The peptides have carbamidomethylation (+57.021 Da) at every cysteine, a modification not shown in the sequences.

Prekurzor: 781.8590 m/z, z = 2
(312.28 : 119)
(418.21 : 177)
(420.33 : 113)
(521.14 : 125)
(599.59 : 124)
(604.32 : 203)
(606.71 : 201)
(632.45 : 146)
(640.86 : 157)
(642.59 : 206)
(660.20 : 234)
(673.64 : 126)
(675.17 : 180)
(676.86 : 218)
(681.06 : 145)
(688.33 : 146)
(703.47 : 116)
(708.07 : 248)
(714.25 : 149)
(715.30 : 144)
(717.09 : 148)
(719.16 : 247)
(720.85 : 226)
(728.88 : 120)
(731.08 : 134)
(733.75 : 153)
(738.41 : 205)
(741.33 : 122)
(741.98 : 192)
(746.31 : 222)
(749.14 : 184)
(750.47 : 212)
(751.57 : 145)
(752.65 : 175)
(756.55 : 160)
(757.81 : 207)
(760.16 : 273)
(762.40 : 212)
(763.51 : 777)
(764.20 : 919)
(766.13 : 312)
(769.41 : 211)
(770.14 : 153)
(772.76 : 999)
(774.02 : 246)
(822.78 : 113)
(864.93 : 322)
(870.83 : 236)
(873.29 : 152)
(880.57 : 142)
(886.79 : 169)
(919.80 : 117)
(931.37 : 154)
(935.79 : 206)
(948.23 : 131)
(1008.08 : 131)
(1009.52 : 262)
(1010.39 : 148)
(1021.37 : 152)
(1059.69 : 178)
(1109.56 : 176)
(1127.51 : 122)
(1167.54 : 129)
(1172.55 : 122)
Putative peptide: GDFAYETFTIGDAR (90%)
PTMs: none | Precursor mass error: -0.9 ppm | Bonds covered: 5 of 13 | From protein: Peptidase A1 domain-containing protein (KP509_13G071400, A0A8T2TIP8) | Organism: Ceratopteris richardii | Precursor neutral mass: 1561.703 Da | Order taken from the database: G1-A4, T7-F8, T9-I10, G11-R14
Fragment annotation: 418.21 y4, 632.45 y6, 762.40 y7-NH3, 772.76 prec-H2O++, 880.57 y8, 931.37 b8, 1009.52 y9, 1010.39 y9 isotope, 1127.51 b10-H2O, 1172.55 y10

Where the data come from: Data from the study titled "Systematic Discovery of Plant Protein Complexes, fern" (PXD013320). The sample under study is from Ceratopteris richardii. Sample conditions: run type: fraction series; material: frond extract; extract: native extract, size exclusion chromatography. Proteins were subjected to digestion with trypsin. Acquisition was done on Orbitrap Fusion. MS2 resolution: low (0.5 m/z tolerance).